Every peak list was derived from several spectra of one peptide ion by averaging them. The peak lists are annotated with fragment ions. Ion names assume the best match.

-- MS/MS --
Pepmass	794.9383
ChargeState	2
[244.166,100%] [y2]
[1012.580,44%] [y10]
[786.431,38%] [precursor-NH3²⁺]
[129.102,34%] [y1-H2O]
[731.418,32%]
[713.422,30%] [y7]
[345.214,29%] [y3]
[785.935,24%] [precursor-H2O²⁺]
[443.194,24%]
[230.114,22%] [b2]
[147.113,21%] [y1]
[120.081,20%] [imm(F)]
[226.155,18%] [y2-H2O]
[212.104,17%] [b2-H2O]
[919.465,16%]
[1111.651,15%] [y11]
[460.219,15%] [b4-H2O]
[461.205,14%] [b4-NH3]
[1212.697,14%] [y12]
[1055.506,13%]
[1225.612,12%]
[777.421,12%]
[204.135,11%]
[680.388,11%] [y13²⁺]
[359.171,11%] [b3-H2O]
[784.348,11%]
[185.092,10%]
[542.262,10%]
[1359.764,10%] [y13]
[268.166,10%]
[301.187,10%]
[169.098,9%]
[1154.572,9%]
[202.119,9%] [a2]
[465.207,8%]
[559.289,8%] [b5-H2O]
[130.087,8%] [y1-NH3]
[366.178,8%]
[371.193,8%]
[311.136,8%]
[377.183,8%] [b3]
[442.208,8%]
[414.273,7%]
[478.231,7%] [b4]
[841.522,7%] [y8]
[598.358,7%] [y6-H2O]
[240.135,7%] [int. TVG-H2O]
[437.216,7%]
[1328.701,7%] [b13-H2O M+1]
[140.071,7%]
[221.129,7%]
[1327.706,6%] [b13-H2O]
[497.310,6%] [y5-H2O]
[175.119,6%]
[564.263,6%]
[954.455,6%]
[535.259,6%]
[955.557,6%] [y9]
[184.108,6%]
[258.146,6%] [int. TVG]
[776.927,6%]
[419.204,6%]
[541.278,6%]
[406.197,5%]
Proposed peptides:
1. QTFTVGNKPTAVTPK (prob. 0.99)
Mods: none
Share of listed intensity explained: 65%
Residues whose order the peaks leave open: Q1-T2, P9-V12

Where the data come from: Sample: Escherichia coli. Ions fragmented via HCD.